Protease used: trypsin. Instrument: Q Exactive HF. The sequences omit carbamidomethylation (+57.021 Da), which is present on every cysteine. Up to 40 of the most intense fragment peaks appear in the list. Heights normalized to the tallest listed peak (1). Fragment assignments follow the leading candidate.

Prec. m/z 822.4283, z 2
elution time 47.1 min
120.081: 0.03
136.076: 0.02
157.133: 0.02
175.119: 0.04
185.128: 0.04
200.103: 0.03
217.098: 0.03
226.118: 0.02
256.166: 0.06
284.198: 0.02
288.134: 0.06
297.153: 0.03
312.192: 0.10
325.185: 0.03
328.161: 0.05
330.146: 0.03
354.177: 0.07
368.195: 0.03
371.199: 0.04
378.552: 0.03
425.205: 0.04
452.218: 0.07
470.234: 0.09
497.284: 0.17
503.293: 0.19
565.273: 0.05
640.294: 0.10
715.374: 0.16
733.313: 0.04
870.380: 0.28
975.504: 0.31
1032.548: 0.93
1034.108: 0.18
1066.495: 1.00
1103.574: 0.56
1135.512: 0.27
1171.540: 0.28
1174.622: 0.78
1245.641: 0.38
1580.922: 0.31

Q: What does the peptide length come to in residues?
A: 18 residues.

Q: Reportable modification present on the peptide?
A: None to report.

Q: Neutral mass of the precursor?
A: By the relation M = (m/z − 1.00728) × 2, M is 1642.842 Da.

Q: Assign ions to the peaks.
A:
| m/z | ion |
|---|---|
| 1032.548 | y9 |
| 1174.622 | y11 |
| 1103.574 | y10 |
| 1245.641 | y12 |
| 503.293 | y4 |
| 715.374 | y6 |
| 470.234 | b7 |
| 452.218 | b7-H2O |
| 328.161 | b5 |
| 175.119 | y1 |
| 200.103 | b3 |
| 120.081 | imm F |

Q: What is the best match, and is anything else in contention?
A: AAGAGAAAAGLFPDSLQR
How sure: 99%
Other candidates: nothing close

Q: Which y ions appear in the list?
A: y1, y4, y6, y9, y10, y11 and y12.

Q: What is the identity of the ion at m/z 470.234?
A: You are looking at b7 at m/z 470.234, which corresponds to the first 7 residues (AAGAGAA), charge 1+.